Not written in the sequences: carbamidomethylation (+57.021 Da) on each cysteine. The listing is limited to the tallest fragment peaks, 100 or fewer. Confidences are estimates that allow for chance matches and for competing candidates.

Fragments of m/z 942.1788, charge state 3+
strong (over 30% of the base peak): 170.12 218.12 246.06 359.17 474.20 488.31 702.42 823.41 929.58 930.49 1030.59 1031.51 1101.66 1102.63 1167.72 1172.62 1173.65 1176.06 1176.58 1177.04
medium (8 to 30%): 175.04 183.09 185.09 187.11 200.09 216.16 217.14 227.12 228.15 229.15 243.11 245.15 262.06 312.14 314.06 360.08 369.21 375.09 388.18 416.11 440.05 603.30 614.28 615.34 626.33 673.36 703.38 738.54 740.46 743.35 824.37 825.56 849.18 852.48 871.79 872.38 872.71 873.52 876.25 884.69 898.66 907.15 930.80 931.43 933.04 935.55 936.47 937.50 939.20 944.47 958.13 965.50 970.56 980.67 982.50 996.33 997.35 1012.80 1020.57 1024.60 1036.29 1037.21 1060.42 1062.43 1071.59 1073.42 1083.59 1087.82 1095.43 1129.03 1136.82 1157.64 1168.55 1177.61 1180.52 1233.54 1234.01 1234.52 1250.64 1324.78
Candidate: NMLDPITGQKLLEAQAATGGIVDLLSR
P(correct): 99%
Mods: none | Chemical formula: C122H210N34O40S | Calculated monoisotopic mass: 2823.5164 Da | Error: -0.7 ppm | Bond coverage: 18 of 26 | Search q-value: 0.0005 | Protein match: Envoplakin (EVPL, Q92817) | Organism: Homo sapiens | Order taken from the database: N1-M2, P5-I6, G8-Q9, K10-L12, E13-Q15, G20-I21
Peak annotations:
y1	175.04
y2	262.06
y3	375.09
y4	488.31
y5	603.30
y6	702.42
y8	872.38
y9	929.58
y10	1030.59
y11	1101.66
y12	1172.62
y20^2+	1020.57
y21^2+	1071.59
y23^2+	1176.58
b2	246.06
b3	359.17
b4	474.20
b9	970.56
b12	1324.78
y11-H2O	1083.59
a2	218.12
y2-NH3 or y4^2+	245.15
p-H2O^3+	936.47
y6 isotope	703.38
y9 isotope	930.49
y10 isotope	1031.51
y11 isotope	1102.63
y12 isotope	1173.65

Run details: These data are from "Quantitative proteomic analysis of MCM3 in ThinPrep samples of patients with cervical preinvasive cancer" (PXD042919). Taxon: Homo sapiens. Pilot clinical proteomics study testing whether proteins measured in residual ThinPrep cervical cytology samples (notably MCM3 and EVPL) can discriminate women with no lesion (NILM), ASC-US and low-grade lesion or worse (≥LSIL). These runs are the label-free DDA shotgun analyses of individual patient ThinPrep samples, measured in monthly batches on two Orbitrap instruments; targeted PRM was used for quantification. Digestion: trypsin. The fragment scans are low resolution (about ±0.5 m/z).